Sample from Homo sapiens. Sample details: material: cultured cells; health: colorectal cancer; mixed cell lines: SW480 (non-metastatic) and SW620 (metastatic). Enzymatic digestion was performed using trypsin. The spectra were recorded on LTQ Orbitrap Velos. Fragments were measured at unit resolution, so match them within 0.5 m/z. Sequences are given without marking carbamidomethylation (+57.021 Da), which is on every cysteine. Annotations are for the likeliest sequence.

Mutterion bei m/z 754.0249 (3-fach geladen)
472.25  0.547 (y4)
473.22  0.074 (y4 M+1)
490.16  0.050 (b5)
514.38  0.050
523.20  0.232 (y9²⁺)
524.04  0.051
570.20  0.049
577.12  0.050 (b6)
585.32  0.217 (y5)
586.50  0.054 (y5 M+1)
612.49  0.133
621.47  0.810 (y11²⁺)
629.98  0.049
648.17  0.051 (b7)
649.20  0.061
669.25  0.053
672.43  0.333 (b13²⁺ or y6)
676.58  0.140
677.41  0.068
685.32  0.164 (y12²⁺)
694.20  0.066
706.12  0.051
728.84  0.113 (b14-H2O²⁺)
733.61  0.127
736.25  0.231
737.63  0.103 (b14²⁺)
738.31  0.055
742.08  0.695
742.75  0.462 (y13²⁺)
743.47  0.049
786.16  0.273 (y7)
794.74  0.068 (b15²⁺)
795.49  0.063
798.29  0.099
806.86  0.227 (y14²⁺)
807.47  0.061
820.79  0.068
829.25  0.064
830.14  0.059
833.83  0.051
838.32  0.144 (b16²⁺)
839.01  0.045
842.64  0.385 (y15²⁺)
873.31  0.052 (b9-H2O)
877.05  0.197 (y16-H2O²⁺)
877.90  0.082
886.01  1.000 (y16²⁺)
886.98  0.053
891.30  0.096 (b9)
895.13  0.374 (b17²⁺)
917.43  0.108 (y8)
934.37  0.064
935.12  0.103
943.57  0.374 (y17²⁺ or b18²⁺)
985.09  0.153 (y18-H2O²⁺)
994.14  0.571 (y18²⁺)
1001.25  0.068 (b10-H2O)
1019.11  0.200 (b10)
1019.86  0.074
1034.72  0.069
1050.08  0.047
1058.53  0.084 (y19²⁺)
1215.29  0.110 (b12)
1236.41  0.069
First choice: GSETDSAQDQPVKMNSLPAER (secure, 99%)
Modifications: none; Molecular formula: C91H150N28O37S; Monoisotopic mass: 2259.0437 Da; Matched intensity: 72%; Cleavages seen: 14 of 20; Protein: Glycylpeptide N-tetradecanoyltransferase 1 (NMT1, P30419); Protein positions: 68-88; Protein's organism: Homo sapiens; Observed mass: 2259.053 Da